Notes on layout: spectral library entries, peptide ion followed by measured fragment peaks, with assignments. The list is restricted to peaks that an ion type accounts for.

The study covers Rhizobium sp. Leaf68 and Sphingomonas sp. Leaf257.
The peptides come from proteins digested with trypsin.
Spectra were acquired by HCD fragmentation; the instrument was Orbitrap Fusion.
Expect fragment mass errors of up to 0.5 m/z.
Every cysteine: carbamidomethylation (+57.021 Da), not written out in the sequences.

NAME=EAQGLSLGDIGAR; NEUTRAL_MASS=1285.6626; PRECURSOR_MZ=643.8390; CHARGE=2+
mass/charge | RelativeIntensity | Annotation
1086.57 | 4 | y11
959.47 | 9 | y10 isotope
958.57 | 40 | y10
902.46 | 5 | y9 isotope
901.60 | 15 | y9
789.39 | 21 | y8 isotope
788.43 | 100 | y8
702.35 | 8 | y7 isotope
701.44 | 29 | y7
589.17 | 7 | y6 isotope
588.35 | 58 | y6
568.28 | 14 | b6-H2O
534.82 | 34 | y11-H2O++
531.26 | 8 | y5
481.19 | 6 | b5-H2O
417.31 | 5 | y4 isotope
416.25 | 48 | y4
386.14 | 6 | b4
368.15 | 47 | b4-H2O
329.13 | 5 | b3
311.15 | 39 | b3-H2O
303.17 | 11 | y3
246.18 | 3 | y2
228.20 | 6 | y2-H2O
183.12 | 13 | b2-H2O
175.12 | 12 | y1
173.00 | 6 | a2
//
How sure: 99%

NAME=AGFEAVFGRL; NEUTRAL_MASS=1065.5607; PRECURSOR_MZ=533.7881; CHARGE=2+
mass/charge | RelativeIntensity | Annotation
995.48 | 2 | y9
938.55 | 3 | y8
792.43 | 10 | y7 isotope
791.50 | 46 | y7
773.45 | 8 | y7-H2O
663.43 | 16 | y6 isotope
662.44 | 93 | y6
592.32 | 12 | y5 isotope
591.40 | 67 | y5
575.24 | 2 | b6
573.37 | 6 | y5-H2O
493.28 | 9 | y4 isotope
492.31 | 86 | y4
476.20 | 11 | b5
475.31 | 5 | y4-NH3
458.21 | 3 | b5-H2O
448.22 | 5 | a5
405.22 | 13 | b4
377.25 | 6 | a4
345.27 | 24 | y3
288.22 | 3 | y2
276.16 | 18 | b3
129.03 | 3 | b2
120.08 | 100 | imm. F
//
How sure: 99%

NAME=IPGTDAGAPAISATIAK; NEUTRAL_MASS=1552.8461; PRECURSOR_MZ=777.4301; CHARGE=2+
mass/charge | RelativeIntensity | Annotation
1071.52 | 6 | y12 isotope
1070.60 | 13 | y12
1000.66 | 9 | y11 isotope
999.57 | 21 | y11
965.72 | 7 | b11 isotope
964.53 | 10 | b11
942.50 | 10 | y10
872.58 | 9 | y9 isotope
871.54 | 53 | y9
851.39 | 12 | b10
768.39 | 14 | prec-H2O++
721.00 | 100 | y16++
711.97 | 29 | y16-H2O++
703.42 | 7 | y7
684.44 | 4 | b8 isotope
683.41 | 10 | b8
612.35 | 4 | b7
590.41 | 12 | y6
484.41 | 11 | b5
369.18 | 4 | b4
351.20 | 4 | b4-H2O
218.11 | 14 | y2
211.09 | 6 | b2
183.09 | 7 | a2
147.04 | 14 | y1
130.00 | 10 | y1-NH3
129.07 | 6 | y1-H2O
//
How sure: 99%